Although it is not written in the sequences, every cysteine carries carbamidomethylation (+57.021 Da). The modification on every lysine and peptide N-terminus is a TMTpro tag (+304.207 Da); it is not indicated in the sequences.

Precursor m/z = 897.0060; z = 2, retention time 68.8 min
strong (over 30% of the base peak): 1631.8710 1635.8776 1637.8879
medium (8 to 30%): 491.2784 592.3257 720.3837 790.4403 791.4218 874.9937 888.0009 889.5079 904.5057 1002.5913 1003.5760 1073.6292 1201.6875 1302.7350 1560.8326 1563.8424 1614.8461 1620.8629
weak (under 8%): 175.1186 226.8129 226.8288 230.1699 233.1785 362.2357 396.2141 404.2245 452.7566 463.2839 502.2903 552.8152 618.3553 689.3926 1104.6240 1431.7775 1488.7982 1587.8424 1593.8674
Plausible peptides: {"GETQALVTATLGTAR": "confident"}
PTMs: only the fixed ones; Theoretical neutral mass: 1792.0015 Da; Bond coverage: 11 of 14; Order taken from the database: T10-L11, G12-A14
Fragment ions:
175.1186  y1
362.2357  b1
404.2245  y4
463.2839  a2
491.2784  b2
592.3257  b3
618.3553  y6
689.3926  y7
720.3837  b4
790.4403  y8
791.4218  b5
888.0009  precursor-H2O++
889.5079  y9
904.5057  b6
1002.5913  y10
1003.5760  b7
1073.6292  y11
1104.6240  b8
1201.6875  y12
1302.7350  y13
1431.7775  y14

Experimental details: The enzyme used for digestion was trypsin. Acquired on Orbitrap Fusion Lumos.